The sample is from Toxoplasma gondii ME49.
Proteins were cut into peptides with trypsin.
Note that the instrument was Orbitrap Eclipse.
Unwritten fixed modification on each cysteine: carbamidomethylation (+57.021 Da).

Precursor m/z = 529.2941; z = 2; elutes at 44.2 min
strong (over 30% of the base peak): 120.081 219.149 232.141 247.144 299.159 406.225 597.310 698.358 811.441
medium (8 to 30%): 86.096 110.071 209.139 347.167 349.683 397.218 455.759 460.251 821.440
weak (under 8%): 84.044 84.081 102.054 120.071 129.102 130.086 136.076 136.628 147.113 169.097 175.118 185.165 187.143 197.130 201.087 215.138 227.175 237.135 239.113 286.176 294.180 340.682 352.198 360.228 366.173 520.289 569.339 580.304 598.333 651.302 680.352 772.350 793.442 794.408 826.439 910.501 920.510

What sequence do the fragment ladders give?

From precursor m/z 529.2941 and charge 2+, the neutral mass comes to 1056.574 Da.

Start at 19.018 (water plus a proton) and follow the y series from the C-terminus:
y1 175.118: +156.100 = R
y2 232.141: +57.023 = G
y3 347.167: +115.026 = D
y4 460.251: +113.084 = L/I
y5 597.310: +137.059 = H
y6 698.358: +101.048 = T
y7 811.441: +113.083 = L/I
y8 910.501: +99.060 = V
The gap from the last y ion to the whole peptide (MH+) is 147.08, which corresponds to F

For the b series, read from the N-terminus and start from a proton (1.007):
b2 247.144: +246.137 = a gap that fits F + V (order open)
b3 360.228: +113.084 = L/I
b5 598.333: +238.105 = a gap that fits H + T (order open)
b7 826.439: +228.106 = a gap that fits D + L/I, or E + V, or M + P (order open)
Delta (MH+ - H2O - last b): 213.13 = a gap that fits G + R (order open)

Spectrum assigned to FVLTHLDGR (calc. 1056.572 Da). Note that the steps do not separate L from I.

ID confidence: very high
Matched peaks: y1 (175.118), y2 (232.141), y3 (347.167), y4 (460.251), y5 (597.310), y5(2+) (299.159), y6 (698.358), y6(2+) (349.683), y7 (811.441), y7(2+) (406.225), y8 (910.501), y8(2+) (455.759), b2 (247.144), b3 (360.228), b5 (598.333), b7 (826.439), y6-H2O (680.352), y7-NH3 (794.408), y7-H2O(2+) (397.218), a2 (219.149), precursor-H2O(2+) (520.289), int. LT-CO (187.143), int. LT-H2O (197.130), int. LT (215.138), int. TH (239.113), int. LTH (352.198), Imm-L/I (86.096), Imm-H (110.071), Imm-F (120.081)